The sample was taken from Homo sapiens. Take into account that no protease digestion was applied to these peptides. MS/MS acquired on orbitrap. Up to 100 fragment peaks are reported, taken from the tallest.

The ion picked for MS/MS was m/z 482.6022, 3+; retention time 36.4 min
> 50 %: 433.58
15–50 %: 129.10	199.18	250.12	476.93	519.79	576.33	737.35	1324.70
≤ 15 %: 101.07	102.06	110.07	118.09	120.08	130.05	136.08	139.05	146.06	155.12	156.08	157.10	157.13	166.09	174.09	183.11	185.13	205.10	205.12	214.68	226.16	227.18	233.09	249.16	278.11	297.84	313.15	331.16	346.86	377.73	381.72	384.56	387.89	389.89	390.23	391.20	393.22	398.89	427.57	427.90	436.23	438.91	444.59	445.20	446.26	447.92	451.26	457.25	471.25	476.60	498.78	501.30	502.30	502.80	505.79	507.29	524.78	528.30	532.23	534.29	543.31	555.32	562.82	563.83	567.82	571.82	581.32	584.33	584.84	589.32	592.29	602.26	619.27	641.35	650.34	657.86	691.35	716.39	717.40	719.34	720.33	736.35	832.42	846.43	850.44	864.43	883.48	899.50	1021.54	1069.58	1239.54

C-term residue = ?
Phenylalanine (F).

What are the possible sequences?
1. NYIHRIGRGGRF: 99%

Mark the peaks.
110.07 is Imm-H, 120.08 is Imm-F, 136.08 is Imm-Y, 166.09 is y1, 250.12 is a2, 278.11 is b2, 381.72 is y7++, 390.23 is y10+++, 391.20 is b3, 436.23 is y4, 451.26 is y8-NH3++, 476.60 is precursor-H2O+++, 476.93 is precursor-NH3+++, 505.79 is b8++, 519.79 is y9-NH3++, 528.30 is y9++, 534.29 is b9++, 576.33 is y10-NH3++, 584.84 is y10++, 657.86 is y11-NH3++